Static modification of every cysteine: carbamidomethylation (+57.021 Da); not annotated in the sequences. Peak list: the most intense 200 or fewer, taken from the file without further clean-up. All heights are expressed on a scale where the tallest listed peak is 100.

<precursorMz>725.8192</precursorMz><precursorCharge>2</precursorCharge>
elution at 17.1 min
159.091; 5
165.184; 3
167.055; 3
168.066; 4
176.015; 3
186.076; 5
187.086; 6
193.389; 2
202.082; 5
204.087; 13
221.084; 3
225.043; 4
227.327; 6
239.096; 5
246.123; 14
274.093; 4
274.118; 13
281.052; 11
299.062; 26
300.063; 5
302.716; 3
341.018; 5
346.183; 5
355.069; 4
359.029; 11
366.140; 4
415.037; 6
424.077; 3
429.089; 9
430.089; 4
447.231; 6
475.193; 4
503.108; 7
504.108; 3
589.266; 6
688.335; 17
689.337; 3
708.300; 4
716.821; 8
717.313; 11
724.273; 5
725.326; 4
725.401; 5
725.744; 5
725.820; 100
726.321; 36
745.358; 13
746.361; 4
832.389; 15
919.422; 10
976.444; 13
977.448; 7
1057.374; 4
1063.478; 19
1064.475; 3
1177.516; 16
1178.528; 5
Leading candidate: SWNSGSSGPGSTGNR, probability 99%
Modifications: none
Monoisotopic mass: 1449.6233 Da
Precursor mass error: +0.4 ppm
Backbone bonds with an ion: 9 of 14
Neutral mass: 1449.624 Da
Specificity: one end was not made by the enzyme
Stretches of unproven order: S1-W2, P9-S11, G13-R15
Fragment matches: 159.091 immonium W, 202.082 internal NS, 246.123 a2, 274.118 b2, 346.183 y3, 447.231 y4, 475.193 b4, 589.266 y13^2, 688.335 y7, 689.337 y7 isotope, 725.820 precursor^2, 726.321 precursor^2 isotope, 745.358 y8, 746.361 y8 isotope, 832.389 y9, 919.422 y10, 976.444 y11, 977.448 y11 isotope, 1063.478 y12, 1064.475 y12 isotope, 1177.516 y13, 1178.528 y13 isotope

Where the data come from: Sample details: material: plasma. Protease for the digest: trypsin. Peptides were fragmented with HCD.